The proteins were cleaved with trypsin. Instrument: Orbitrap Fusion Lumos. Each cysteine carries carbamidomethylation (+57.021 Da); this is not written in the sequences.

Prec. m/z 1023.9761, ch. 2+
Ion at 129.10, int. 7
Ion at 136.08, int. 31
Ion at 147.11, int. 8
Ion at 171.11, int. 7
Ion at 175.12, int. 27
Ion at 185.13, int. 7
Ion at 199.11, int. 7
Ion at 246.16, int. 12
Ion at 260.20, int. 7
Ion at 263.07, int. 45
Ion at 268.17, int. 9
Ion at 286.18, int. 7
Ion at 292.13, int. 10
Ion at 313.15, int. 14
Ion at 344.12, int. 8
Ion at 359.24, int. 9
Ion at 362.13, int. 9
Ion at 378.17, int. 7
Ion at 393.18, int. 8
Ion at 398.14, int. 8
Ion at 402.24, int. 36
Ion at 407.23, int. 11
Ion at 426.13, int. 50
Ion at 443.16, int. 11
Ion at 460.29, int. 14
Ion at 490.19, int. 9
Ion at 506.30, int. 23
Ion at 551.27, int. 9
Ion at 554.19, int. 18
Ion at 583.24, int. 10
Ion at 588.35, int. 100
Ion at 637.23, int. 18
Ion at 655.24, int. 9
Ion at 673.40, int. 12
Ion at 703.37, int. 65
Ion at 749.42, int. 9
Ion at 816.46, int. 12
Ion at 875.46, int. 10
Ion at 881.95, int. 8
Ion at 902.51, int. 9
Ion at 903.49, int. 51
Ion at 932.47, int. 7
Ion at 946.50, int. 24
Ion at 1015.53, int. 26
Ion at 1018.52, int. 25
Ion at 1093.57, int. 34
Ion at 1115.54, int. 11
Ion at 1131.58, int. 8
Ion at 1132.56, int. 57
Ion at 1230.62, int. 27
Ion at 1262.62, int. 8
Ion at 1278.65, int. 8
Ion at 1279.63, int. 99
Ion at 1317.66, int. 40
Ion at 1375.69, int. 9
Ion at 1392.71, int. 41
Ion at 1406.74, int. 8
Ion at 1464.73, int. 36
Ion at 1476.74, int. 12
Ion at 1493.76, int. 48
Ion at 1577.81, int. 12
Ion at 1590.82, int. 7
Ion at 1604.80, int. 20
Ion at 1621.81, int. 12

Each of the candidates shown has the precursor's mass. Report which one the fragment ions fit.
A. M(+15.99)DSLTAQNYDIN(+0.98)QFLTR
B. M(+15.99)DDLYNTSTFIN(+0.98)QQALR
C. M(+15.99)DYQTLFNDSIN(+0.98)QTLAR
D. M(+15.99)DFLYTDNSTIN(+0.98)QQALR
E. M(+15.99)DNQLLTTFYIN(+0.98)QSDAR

M(+15.99)DYQTLFNDSIN(+0.98)QTLAR, choice C. Matched b and y ions stand at 2 for A, 3 for B, 18 for C, 3 for D and 3 for E.

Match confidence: firm, 98%
Fragment assignments:
588.35 y5
1279.63 y11
703.37 y6
1132.56 y10
903.49 y8
426.13 b3
1493.76 y13
263.07 b2
1392.71 y12
136.08 imm(Y)
175.12 y1
1018.52 y9
1604.80 y14-NH3
637.23 b5-H2O
554.19 b4
460.29 y4
246.16 y2
816.46 y7
1476.74 y13-NH3
1621.81 y14
292.13 internal YQ
362.13 b3-CH4SO
359.24 y3
1375.69 y12-NH3
490.19 b4-CH4SO
268.17 internal TLA-H2O
655.24 b5
393.18 internal YQT
398.14 a3
185.13 internal LA
286.18 internal TLA